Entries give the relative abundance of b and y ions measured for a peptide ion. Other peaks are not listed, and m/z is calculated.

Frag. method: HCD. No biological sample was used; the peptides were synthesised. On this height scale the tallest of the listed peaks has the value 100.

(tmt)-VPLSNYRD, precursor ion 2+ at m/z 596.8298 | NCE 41
290.146 → 4 y2
329.239 → 58 b1
426.291 → 4 b2
453.209 → 6 y3
530.311 → 3 b7++
539.375 → 9 b3
567.252 → 3 y4
626.407 → 11 b4
654.284 → 8 y5
740.450 → 15 b5
767.368 → 8 y6
864.421 → 100 y7
903.514 → 6 b6

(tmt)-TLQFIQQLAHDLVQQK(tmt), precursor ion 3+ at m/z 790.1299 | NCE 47
331.218 → 23 b1
376.276 → 29 y1
444.302 → 30 b2
504.334 → 22 y2
572.361 → 100 b3
632.393 → 24 y3
719.429 → 95 b4
731.461 → 14 y4
762.922 → 4 b11++
832.513 → 38 b5
844.545 → 9 y5
959.572 → 9 y6
960.572 → 25 b6
1088.630 → 12 b7
1096.631 → 3 y7
1167.668 → 2 y8
1201.714 → 4 b8
1272.751 → 3 b9

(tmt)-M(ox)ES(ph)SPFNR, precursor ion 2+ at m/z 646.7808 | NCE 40
175.119 → 100 y1
289.162 → 14 y2
377.206 → 10 b1
436.230 → 5 y3
506.248 → 10 b2
533.283 → 64 y4
620.315 → 53 y5

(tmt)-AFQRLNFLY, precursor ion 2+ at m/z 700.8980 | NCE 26
182.081 → 3 y1
295.165 → 6 y2
301.207 → 9 b1
366.721 → 6 b4++
423.263 → 4 b5++
448.276 → 4 b2
480.285 → 7 b6++
553.819 → 23 b7++
576.334 → 3 b3
610.361 → 100 b8++
732.435 → 2 b4
825.462 → 2 y6
845.519 → 2 b5
953.520 → 4 y7
959.562 → 3 b6
1100.589 → 14 y8
1106.631 → 5 b7